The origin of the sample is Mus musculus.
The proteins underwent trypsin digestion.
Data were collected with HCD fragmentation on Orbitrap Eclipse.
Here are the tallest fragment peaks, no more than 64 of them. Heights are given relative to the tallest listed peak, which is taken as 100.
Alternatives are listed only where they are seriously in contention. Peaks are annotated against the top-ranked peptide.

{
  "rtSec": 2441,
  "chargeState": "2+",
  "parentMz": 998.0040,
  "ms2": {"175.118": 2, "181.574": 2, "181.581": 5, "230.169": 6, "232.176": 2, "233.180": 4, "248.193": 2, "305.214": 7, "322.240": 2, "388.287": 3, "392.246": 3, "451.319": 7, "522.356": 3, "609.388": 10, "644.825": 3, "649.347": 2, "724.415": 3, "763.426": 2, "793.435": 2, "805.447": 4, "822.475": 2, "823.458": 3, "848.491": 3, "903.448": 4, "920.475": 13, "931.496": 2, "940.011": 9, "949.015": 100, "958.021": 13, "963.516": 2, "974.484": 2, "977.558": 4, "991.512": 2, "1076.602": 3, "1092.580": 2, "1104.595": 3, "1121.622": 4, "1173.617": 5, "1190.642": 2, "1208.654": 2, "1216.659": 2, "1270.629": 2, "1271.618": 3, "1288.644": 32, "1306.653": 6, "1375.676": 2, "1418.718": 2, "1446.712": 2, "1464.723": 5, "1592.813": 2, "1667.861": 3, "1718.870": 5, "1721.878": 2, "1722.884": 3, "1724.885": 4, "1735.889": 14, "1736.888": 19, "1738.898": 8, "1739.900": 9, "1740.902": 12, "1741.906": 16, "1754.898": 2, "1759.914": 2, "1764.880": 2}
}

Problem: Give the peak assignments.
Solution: 949.015 is precursor-H3PO4++, 1288.644 is b9-H3PO4, 920.475 is b5, 609.388 is y3, 305.214 is intact tag, 451.319 is y1, 1173.617 is b8-H3PO4, 977.558 is y7-H3PO4, 805.447 is b4, 903.448 is b5-NH3, 644.825 is b9-H3PO4++, 1076.602 is a7, 522.356 is y2, 1104.595 is b7, 392.246 is b1, 724.415 is y4, 1446.712 is b11-H3PO4, 974.484 is b6-NH3, 649.347 is b3, 793.435 is y5-H3PO4, 963.516 is a6, 1092.580 is y8-H3PO4, 991.512 is b6, 1375.676 is b10-H3PO4

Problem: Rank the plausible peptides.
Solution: (+304.21)-SQERDALS(+79.97)DSAK(+304.21) (99%)

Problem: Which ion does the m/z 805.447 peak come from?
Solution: That peak, m/z 805.447, is b4: the first 4 residues (SQER), charge 1+.

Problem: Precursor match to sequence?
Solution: The expected m/z is 998.0056, making the error -1.6 ppm.

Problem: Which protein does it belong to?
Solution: Golgb1 protein (Golgb1, B2RWW2), residues 1785 to 1796.

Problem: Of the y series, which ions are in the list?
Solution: y1, y2, y3 and y4.